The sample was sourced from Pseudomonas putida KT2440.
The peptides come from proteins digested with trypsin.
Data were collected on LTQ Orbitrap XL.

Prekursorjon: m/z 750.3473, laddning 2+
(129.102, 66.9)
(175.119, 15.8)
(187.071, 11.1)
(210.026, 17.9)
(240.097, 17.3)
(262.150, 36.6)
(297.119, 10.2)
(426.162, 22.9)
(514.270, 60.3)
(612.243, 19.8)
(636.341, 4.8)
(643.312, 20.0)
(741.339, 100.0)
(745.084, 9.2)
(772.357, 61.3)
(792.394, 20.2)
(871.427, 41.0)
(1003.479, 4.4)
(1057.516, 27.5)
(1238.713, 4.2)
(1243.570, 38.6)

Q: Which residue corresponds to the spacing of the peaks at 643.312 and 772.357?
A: Observed 129.045, residue mass 129.043, matched to glutamate (E).

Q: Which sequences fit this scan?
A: QQGEWVEEPNQR
P(correct): 99%

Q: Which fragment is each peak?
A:
m/z 175.12: y1
m/z 187.07: int(GE)
m/z 240.10: b2-NH3
m/z 297.12: b3-NH3
m/z 426.16: b4-NH3
m/z 514.27: y4
m/z 612.24: b5-NH3
m/z 643.31: y5
m/z 741.34: p-H2O++
m/z 772.36: y6
m/z 871.43: y7
m/z 1057.52: y8
m/z 1243.57: y10

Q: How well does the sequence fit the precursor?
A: The mass error is 0.0 ppm, as the calculated m/z is 750.3473.